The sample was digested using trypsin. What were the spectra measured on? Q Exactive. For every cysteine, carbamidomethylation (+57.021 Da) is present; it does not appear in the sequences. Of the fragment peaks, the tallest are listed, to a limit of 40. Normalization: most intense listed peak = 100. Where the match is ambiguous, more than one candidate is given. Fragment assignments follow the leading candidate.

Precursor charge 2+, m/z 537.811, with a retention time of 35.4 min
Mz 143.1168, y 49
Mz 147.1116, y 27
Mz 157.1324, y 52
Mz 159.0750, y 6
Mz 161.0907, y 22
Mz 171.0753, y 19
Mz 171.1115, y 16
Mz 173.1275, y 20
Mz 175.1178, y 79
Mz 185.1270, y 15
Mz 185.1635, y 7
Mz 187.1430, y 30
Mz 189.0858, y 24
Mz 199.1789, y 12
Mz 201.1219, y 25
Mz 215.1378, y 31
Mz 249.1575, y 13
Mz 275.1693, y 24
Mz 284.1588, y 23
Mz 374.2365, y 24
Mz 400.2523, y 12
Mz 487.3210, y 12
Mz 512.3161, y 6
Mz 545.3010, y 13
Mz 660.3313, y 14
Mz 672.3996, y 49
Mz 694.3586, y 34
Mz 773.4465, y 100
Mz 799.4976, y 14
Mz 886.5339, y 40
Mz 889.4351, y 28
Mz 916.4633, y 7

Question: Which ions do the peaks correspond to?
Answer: 147.1116 [y1] | 157.1324 [int(AL-CO)] | 161.0907 [a2] | 171.0753 [b2-H2O] | 185.1270 [int(AL)] | 187.1430 [int(TL-CO)] | 189.0858 [b2] | 201.1219 [y2-NH3] | 215.1378 [int(TL)] | 275.1693 [y3] | 284.1588 [b3-H2O] | 374.2365 [y4] | 487.3210 [y5] | 672.3996 [y7] | 773.4465 [y8] | 886.5339 [y9]

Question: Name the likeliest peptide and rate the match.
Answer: STLTNALVGAK
Confidence: confident, 99%

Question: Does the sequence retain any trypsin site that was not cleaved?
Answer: No.

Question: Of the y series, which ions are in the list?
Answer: y1, y3, y4, y5, y7, y8 and y9.